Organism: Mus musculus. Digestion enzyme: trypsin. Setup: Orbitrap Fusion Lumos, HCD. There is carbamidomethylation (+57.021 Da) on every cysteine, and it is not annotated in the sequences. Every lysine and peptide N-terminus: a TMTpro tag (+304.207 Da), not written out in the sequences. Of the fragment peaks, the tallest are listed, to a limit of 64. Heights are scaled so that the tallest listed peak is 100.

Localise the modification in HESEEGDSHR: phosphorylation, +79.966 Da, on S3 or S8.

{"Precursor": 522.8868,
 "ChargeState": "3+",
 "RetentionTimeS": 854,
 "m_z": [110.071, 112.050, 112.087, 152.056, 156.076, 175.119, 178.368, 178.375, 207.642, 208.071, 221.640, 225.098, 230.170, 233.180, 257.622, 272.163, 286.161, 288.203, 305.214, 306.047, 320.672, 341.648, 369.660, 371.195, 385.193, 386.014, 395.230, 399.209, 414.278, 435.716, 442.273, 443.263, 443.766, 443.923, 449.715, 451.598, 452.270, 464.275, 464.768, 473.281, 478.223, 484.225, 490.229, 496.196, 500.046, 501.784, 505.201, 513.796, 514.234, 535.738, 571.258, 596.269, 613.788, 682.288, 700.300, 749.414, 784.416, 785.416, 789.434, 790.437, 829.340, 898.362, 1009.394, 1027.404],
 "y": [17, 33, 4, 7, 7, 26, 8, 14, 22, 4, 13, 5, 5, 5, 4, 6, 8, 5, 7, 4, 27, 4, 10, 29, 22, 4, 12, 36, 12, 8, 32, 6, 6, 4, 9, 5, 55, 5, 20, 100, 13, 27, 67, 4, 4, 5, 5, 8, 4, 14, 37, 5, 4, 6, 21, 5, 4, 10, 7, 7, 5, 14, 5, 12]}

Evidence: y3 at 399.209, y5 at 571.258 and y6 at 700.300. Fits S3. Does not fit S8. Localized to S3: HES(ph)EEGDSHR.

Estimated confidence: 0.99
Interpreted peaks:
- 110.07: imm. H
- 112.09: imm. R-NH3
- 175.12: y1
- 221.64: b1(2+)
- 225.10: int(SH)
- 257.62: y4(2+)
- 286.16: b2(2+)
- 305.21: cleaved tag
- 320.67: b3-H3PO4(2+)
- 341.65: y6-H2O(2+)
- 369.66: b3(2+)
- 385.19: b4-H3PO4(2+)
- 399.21: y3
- 414.28: a1
- 442.27: b1
- 449.72: b5-H3PO4(2+)
- 478.22: b6-H3PO4(2+)
- 490.23: precursor-H3PO4(3+)
- 514.23: y4
- 535.74: b7-H3PO4(2+)
- 571.26: y5
- 682.29: y6-H2O
- 700.30: y6
- 829.34: y7
- 898.36: y8-H3PO4
- 1027.40: y9-H3PO4